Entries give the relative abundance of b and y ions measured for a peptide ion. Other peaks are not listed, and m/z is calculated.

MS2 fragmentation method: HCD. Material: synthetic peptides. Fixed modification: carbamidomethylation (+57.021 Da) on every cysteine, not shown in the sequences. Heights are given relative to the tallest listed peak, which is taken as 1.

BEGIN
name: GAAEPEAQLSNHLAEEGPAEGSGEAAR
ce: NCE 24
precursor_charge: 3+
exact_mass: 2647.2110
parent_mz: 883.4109
1160.544 / 1.000 "y23^2"
329.146 / 0.257 "b4"
200.103 / 0.256 "b3"
1001.461 / 0.168 "b20^2"
1001.465 / 0.168 "y11"
647.311 / 0.149 "y7"
944.443 / 0.143 "y10"
472.725 / 0.132 "y10^2"
891.406 / 0.080 "y18^2"
776.353 / 0.071 "y8"
947.948 / 0.071 "y19^2"
1047.496 / 0.070 "y21^2"
852.895 / 0.063 "b17^2"
1011.977 / 0.061 "y20^2"
501.236 / 0.059 "y11^2"
1130.507 / 0.050 "y12"
1259.550 / 0.046 "y13"
824.384 / 0.043 "b16^2"
1330.587 / 0.042 "y14"
1260.583 / 0.041 "y25^2"
1225.065 / 0.038 "y24^2"
1112.017 / 0.035 "y22^2"
426.198 / 0.034 "b5"
626.278 / 0.028 "b7"
503.257 / 0.025 "y5"
590.289 / 0.025 "y6"
867.421 / 0.025 "b9"
847.390 / 0.023 "y9"
759.863 / 0.023 "b15^2"
754.337 / 0.023 "b8"
565.757 / 0.021 "y12^2"
630.279 / 0.021 "y13^2"
317.193 / 0.020 "y3"
936.940 / 0.018 "b19^2"
695.341 / 0.018 "b14^2"
555.241 / 0.017 "b6"
175.119 / 0.014 "y1"
847.890 / 0.014 "y17^2"
1704.782 / 0.014 "b17"
790.869 / 0.013 "y16^2"
1443.671 / 0.011 "y15"
1647.761 / 0.010 "b16"
246.156 / 0.008 "y2"
901.421 / 0.007 "b18^2"
1029.972 / 0.007 "b21^2"
1389.676 / 0.007 "b14"
722.339 / 0.007 "y15^2"
665.797 / 0.006 "y14^2"
1518.718 / 0.006 "b15"
1318.639 / 0.006 "b13"
1781.805 / 0.006 "y18"
1073.488 / 0.005 "b22^2"
659.823 / 0.005 "b13^2"
1580.730 / 0.005 "y16"
954.453 / 0.005 "b10"
603.281 / 0.004 "b12^2"
1205.555 / 0.004 "b12"
1166.520 / 0.003 "b24^2"
446.236 / 0.002 "y4"
END

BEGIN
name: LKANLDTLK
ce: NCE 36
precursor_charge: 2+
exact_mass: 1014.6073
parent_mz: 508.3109
774.436 / 1.000 "y7"
361.245 / 0.253 "y3"
147.113 / 0.251 "y1"
451.769 / 0.247 "y8^2"
703.398 / 0.205 "y6"
756.425 / 0.137 "b7"
902.531 / 0.131 "y8"
242.186 / 0.131 "b2"
476.271 / 0.128 "y4"
589.356 / 0.099 "y5"
260.197 / 0.092 "y2"
313.223 / 0.046 "b3"
655.377 / 0.029 "b6"
427.266 / 0.026 "b4"
540.350 / 0.007 "b5"
869.509 / 0.005 "b8"
END

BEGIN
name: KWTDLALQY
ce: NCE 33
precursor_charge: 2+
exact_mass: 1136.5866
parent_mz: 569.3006
715.377 / 1.000 "b6"
182.081 / 0.536 "y1"
828.461 / 0.368 "b7"
644.340 / 0.259 "b5"
310.140 / 0.131 "y2"
531.256 / 0.127 "b4"
956.520 / 0.100 "b8"
416.229 / 0.044 "b3"
315.182 / 0.043 "b2"
358.192 / 0.029 "b6^2"
423.224 / 0.017 "y3"
414.734 / 0.009 "b7^2"
322.674 / 0.009 "b5^2"
823.420 / 0.008 "y7"
END

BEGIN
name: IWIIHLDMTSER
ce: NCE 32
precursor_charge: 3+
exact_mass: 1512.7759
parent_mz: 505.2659
494.729 / 1.000 "y8^2"
851.393 / 0.490 "y7"
700.853 / 0.420 "y11^2"
738.309 / 0.410 "y6"
607.814 / 0.367 "y10^2"
988.452 / 0.326 "y8"
551.271 / 0.319 "y9^2"
300.171 / 0.290 "b2"
623.282 / 0.195 "y5"
1101.536 / 0.142 "y9"
175.119 / 0.134 "y1"
492.241 / 0.074 "y4"
391.194 / 0.047 "y3"
413.255 / 0.036 "b3"
663.398 / 0.035 "b5"
304.162 / 0.014 "y2"
332.202 / 0.012 "b5^2"
1214.620 / 0.011 "y10"
446.258 / 0.011 "b7^2"
891.509 / 0.010 "b7"
END

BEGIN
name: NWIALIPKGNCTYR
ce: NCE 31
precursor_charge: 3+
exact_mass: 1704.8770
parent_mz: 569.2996
498.240 / 1.000 "y8^2"
995.473 / 0.826 "y8"
646.843 / 0.450 "y11^2"
703.385 / 0.387 "y12^2"
301.130 / 0.349 "b2"
770.325 / 0.223 "y6"
554.782 / 0.199 "y9^2"
414.214 / 0.158 "b3"
175.119 / 0.123 "y1"
611.324 / 0.095 "y10^2"
449.714 / 0.089 "y7^2"
898.420 / 0.078 "y7"
796.424 / 0.053 "y13^2"
1108.557 / 0.033 "y9"
485.251 / 0.028 "b4"
766.390 / 0.020 "b13^2"
599.261 / 0.014 "y4"
439.230 / 0.013 "y3"
END

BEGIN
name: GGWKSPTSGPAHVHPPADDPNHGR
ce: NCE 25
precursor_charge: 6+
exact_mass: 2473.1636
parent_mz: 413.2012
290.651 / 1.000 "y5^2"
359.169 / 0.574 "y10^3"
538.249 / 0.449 "y10^2"
489.723 / 0.240 "y9^2"
369.199 / 0.204 "y3"
587.612 / 0.197 "y17^3"
558.601 / 0.184 "y16^3"
516.257 / 0.170 "b5"
539.594 / 0.148 "y15^3"
580.295 / 0.148 "y5"
483.242 / 0.137 "y4"
232.140 / 0.135 "y2"
115.050 / 0.133 "b2"
483.564 / 0.105 "y13^3"
348.165 / 0.090 "y6^2"
429.224 / 0.079 "b4"
185.103 / 0.076 "y3^2"
507.243 / 0.073 "y14^3"
582.283 / 0.068 "b12^2"
401.198 / 0.065 "b8^2"
621.294 / 0.055 "y18^3"
307.158 / 0.053 "b6^2"
405.678 / 0.033 "y7^2"
175.119 / 0.032 "y1"
606.779 / 0.031 "y11^2"
881.386 / 0.030 "y8"
301.130 / 0.030 "b3"
326.818 / 0.028 "y9^3"
242.125 / 0.026 "y4^2"
404.855 / 0.025 "y11^3"
810.349 / 0.025 "y7"
467.234 / 0.023 "b14^3"
978.439 / 0.020 "y9"
357.682 / 0.020 "b7^2"
258.632 / 0.018 "b5^2"
437.878 / 0.017 "y12^3"
END

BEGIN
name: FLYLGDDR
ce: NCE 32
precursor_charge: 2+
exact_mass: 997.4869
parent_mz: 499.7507
738.342 / 1.000 "y6"
290.146 / 0.438 "y2"
575.278 / 0.421 "y5"
462.194 / 0.379 "y4"
261.160 / 0.359 "b2"
175.119 / 0.151 "y1"
851.426 / 0.104 "y7"
424.223 / 0.063 "b3"
405.173 / 0.022 "y3"
369.674 / 0.009 "y6^2"
288.143 / 0.004 "y5^2"
537.307 / 0.002 "b4"
END